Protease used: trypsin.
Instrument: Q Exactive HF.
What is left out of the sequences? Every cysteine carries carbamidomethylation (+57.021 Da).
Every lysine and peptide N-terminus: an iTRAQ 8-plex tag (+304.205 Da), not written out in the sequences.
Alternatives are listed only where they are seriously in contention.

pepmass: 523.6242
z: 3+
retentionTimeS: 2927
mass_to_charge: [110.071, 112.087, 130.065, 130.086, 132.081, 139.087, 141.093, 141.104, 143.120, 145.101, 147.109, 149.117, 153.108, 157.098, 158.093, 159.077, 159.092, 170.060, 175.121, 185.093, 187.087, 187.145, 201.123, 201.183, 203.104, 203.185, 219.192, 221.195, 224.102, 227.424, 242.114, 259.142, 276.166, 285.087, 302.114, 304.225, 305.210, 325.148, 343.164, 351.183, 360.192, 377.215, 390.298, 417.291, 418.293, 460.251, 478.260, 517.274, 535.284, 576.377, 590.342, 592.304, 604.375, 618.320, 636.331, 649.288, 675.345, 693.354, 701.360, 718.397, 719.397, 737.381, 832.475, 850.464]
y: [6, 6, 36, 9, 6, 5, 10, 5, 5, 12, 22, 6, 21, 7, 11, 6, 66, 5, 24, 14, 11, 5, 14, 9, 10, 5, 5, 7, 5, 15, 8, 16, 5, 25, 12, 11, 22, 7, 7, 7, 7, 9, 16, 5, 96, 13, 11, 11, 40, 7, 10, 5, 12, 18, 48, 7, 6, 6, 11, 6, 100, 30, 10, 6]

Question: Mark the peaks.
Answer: y1 +R 175.121; y2 +T 276.166; y3 +T 377.215; y4 +T 478.260; y5 +G 535.284; y6 +T 636.331; y7 +T 737.381; y8 +L 850.464; b1 +L 418.293; b2 +W 604.375; b3 +D 719.397; b4 +L 832.475; y1-NH3 158.093; y2-NH3 259.142; y3-NH3 360.192; y4-H2O 460.251; y5-H2O 517.274; y6-H2O 618.320; a1 390.298; a2 576.377; int TG 159.077; int TT-H2O 185.093; int TT 203.104; int WD 302.114; R-NH3 immonium 112.087; W immonium 159.092; intact tag 305.210

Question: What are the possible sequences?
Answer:
1) LWDLTTGTTTR, 99%

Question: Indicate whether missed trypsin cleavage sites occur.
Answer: There are none.

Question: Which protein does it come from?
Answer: Small ribosomal subunit protein RACK1 (TRIM52, A0A8C2NL90), residues 322 to 332 (other genes whose proteins hold it: 1).

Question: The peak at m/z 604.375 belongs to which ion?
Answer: Peak m/z 604.375 -> b2: the first 2 residues (LW), charge 1+.

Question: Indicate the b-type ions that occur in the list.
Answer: b1, b2, b3 and b4.